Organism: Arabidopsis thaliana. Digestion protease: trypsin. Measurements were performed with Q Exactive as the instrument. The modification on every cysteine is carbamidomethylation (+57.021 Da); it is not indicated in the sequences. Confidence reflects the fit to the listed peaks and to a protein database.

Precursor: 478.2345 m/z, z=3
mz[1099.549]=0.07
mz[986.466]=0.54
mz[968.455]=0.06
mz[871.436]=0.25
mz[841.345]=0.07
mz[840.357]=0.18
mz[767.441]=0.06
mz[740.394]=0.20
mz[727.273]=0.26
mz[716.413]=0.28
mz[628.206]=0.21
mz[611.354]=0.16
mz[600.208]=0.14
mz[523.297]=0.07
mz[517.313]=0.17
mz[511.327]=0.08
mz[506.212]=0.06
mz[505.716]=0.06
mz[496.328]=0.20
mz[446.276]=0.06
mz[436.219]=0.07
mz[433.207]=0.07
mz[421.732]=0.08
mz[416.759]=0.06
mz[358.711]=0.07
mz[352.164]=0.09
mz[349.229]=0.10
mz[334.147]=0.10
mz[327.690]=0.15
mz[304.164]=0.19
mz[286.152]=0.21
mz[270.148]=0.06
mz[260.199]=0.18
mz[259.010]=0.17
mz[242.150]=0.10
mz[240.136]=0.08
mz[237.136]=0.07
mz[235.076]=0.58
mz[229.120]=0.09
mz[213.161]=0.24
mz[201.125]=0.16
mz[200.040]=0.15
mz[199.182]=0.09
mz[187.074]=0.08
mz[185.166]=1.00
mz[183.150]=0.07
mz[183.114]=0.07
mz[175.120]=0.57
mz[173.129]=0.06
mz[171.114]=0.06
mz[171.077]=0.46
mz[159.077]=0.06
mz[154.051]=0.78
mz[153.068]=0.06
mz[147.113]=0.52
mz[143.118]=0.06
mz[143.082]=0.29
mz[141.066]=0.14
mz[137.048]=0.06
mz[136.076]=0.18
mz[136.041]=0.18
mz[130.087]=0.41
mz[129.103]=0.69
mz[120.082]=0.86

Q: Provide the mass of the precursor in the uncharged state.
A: Neutral mass = 3 × (m/z − 1.00728) = 1431.682 Da.

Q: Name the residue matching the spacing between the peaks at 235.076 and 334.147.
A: Measured gap 99.071 versus residue mass 99.068: a match to valine (V).

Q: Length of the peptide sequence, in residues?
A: It contains 12 residues.

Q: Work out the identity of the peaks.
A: 147.113 y1; 260.199 y2; 496.328 y4; 611.354 y5; 740.394 y6; 871.436 y7; 436.219 y7 2+; 986.466 y8; 1099.549 y9; 235.076 b2; 334.147 b3; 129.103 y1-H2O; 130.087 y1-NH3; 968.455 y8-H2O; 171.077 b2-CH4SO; 270.148 b3-CH4SO; 352.164 int DHV

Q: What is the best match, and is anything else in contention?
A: SM(ox)VIDMEDHVLK
Probability: 0.99
Close rivals: none found

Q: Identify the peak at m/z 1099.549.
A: That peak, m/z 1099.549, is y9: the last 9 residues (IDMEDHVLK), charge 1+.

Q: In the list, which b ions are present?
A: b2 and b3.

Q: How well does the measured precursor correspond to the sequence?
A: Calculated m/z 478.2319 implies an error of +5.5 ppm.